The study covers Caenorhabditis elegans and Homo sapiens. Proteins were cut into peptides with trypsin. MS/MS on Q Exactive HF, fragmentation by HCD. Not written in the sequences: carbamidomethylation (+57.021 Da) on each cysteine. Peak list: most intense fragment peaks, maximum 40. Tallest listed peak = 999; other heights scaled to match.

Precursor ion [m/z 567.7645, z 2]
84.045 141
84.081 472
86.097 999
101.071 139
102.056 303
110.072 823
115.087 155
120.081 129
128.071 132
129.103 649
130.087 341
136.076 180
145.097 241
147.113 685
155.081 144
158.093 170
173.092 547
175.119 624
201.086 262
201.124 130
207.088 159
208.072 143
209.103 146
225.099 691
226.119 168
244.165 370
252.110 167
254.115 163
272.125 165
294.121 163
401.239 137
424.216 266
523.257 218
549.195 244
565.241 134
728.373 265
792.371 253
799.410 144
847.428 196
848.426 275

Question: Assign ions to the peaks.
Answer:
imm(E-H2O)	84.045
imm(L/I)	86.097
a1	102.056
y1-NH3	158.093
a2	173.092
y1	175.119
b2	201.086
b3-H2O	254.115
b3	272.125
y4	565.241
y7-CH4SO	728.373
y7	792.371
y8-CH4SO	799.410

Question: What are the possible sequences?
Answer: EAAAGGIM[+15.9949]NER (99%)

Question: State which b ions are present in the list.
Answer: b2 and b3.

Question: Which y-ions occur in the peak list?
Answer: y1, y4 and y7.

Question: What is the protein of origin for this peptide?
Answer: HECT-type E3 ubiquitin transferase (eel-1, U4PBY0, Caenorhabditis elegans), residues 2333 to 2343.